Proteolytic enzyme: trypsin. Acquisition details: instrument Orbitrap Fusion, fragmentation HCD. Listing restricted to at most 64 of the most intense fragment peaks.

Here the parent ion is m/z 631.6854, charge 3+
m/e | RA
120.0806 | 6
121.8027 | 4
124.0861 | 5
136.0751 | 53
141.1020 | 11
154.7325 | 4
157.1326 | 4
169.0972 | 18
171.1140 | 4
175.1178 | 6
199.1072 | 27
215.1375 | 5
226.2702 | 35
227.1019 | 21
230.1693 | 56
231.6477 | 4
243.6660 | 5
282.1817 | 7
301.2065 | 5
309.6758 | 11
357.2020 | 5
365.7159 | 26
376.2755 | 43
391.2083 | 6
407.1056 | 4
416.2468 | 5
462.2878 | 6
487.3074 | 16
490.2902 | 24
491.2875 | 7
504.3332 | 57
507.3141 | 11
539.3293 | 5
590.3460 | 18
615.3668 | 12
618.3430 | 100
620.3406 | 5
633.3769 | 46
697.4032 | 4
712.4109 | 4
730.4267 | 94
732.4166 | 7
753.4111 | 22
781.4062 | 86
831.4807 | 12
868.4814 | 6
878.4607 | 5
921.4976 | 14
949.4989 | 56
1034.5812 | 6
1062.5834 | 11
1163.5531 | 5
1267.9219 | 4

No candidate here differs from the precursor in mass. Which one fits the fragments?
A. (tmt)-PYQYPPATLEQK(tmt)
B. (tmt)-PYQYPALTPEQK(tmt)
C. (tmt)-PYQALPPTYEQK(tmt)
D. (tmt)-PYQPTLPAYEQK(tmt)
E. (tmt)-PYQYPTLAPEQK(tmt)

It's B: (tmt)-PYQYPALTPEQK(tmt). Count of matched b and y ions: 7 for A, 13 for B, 5 for C, 5 for D and 9 for E.

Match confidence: 99%
Assigned peaks:
136.08: Imm-Y
141.10: internal PA-28
169.10: internal PA
171.11: internal TP-28
199.11: internal TP
215.14: internal LT
227.10: internal PE
230.17: whole tag
282.18: internal PAL
357.20: y(4)-17^2
365.72: y(4)^2
376.28: y(1)
416.25: y(5)^2
462.29: a(2)
487.31: y(2)-17
490.29: b(2)
504.33: y(2)
590.35: a(3)
615.37: y(3)-18
618.34: b(3)
633.38: y(3)
712.41: y(4)-18
730.43: y(4)
753.41: a(4)
781.41: b(4)
831.48: y(5)
878.46: b(5)
921.50: a(6)
949.50: b(6)
1034.58: a(7)
1062.58: b(7)